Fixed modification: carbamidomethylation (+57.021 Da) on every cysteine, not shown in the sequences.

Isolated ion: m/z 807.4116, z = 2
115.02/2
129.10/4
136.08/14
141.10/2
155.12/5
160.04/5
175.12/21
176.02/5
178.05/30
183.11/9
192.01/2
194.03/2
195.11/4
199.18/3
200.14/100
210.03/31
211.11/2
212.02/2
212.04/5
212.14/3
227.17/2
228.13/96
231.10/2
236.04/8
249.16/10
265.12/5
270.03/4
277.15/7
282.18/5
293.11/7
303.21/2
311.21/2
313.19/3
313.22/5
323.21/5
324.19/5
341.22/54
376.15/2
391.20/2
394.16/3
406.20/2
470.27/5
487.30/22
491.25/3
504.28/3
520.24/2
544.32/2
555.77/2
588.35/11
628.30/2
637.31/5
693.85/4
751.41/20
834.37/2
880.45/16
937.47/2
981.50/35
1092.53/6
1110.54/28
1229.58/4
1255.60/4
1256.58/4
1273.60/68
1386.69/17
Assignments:
y1 +R: 175.12
y2 +K: 303.21
y4 +PS: 487.30
y5 +T: 588.35
y6 +Y: 751.41
y7 +E: 880.45
y8 +T: 981.50
y8(2+): 491.25
y9 +E: 1110.54
y9(2+): 555.77
y10 +Y: 1273.60
y10(2+): 637.31
y11 +I: 1386.69
y11(2+): 693.85
b2 +NL: 228.13
b3 +I: 341.22
b4 +Y: 504.28
y4-17: 470.27
y9-18: 1092.53
y10-18: 1255.60
y10-17: 1256.58
y10-18(2+): 628.30
b2-17: 211.11
b3-18: 323.21
b3-17: 324.19
a2: 200.14
a3: 313.22
LI-28 internal: 199.18
LI internal: 227.17
ET internal: 231.10
IY-28 internal: 249.16
YT internal: 265.12
IY internal: 277.15
YE internal: 293.11
PSK internal: 313.19
YET-18 internal: 376.15
YET internal: 394.16
IYE internal: 406.20
immonium Y: 136.08
Sequences that fit:
#1 NLIYETEYTPSKR	99%
PTMs: none
Elemental formula: C72H112N18O24
Mass error: -0.6 ppm
Measured neutral mass: 1612.809 Da

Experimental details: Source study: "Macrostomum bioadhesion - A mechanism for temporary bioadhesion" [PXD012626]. Derived from Macrostomum lignano. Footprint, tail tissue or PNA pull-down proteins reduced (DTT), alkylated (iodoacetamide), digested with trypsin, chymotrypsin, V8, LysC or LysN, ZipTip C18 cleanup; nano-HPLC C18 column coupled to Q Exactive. Sample conditions: strain: DV1; material: adhesive footprints. The peptides come from proteins digested with trypsin. Spectra from Q Exactive, fragmentation method HCD.